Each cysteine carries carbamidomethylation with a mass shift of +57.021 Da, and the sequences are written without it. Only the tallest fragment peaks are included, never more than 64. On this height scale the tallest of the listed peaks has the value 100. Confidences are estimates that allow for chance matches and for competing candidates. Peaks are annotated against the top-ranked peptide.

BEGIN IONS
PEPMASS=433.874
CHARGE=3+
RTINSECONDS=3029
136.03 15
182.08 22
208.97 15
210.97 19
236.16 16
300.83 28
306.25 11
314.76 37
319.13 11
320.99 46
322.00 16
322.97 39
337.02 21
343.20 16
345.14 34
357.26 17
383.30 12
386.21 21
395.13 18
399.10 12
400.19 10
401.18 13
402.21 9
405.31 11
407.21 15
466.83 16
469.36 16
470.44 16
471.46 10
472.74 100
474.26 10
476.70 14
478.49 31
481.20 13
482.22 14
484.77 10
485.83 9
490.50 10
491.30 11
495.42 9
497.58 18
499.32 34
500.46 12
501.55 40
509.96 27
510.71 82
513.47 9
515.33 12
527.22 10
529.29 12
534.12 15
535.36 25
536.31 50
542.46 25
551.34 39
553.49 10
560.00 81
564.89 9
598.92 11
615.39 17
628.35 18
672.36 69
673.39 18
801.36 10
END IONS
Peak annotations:
- y1 +Y, 182.08
- y2 +Y, 345.14
- y4 +NR, 615.39
- y5 +G, 672.36
- y6 +E, 801.36
- y6++, 401.18
- b3 +DNR, 386.21
- b4 +L, 499.32
- b5 +E, 628.35
- b5++, 314.76
- b6++ +G, 343.20
- b8++ +NR, 478.49
- b9++ +Y, 560.00
- imm. Y, 136.03
- b4 iso1, 500.46
- y5 iso1, 673.39
Peptide call: DNRLEGNRYY (99%)
Molecular formula: C55H82N18O19 | Calculated monoisotopic mass: 1298.6004 Da | Bond coverage: 6 of 9

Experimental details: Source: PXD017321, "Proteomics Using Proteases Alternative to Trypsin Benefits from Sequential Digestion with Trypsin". Sample: Schizosaccharomyces pombe OY26. Acquisition details: instrument LTQ Orbitrap Elite, fragmentation CID. The fragment scans are low resolution (about ±0.5 m/z).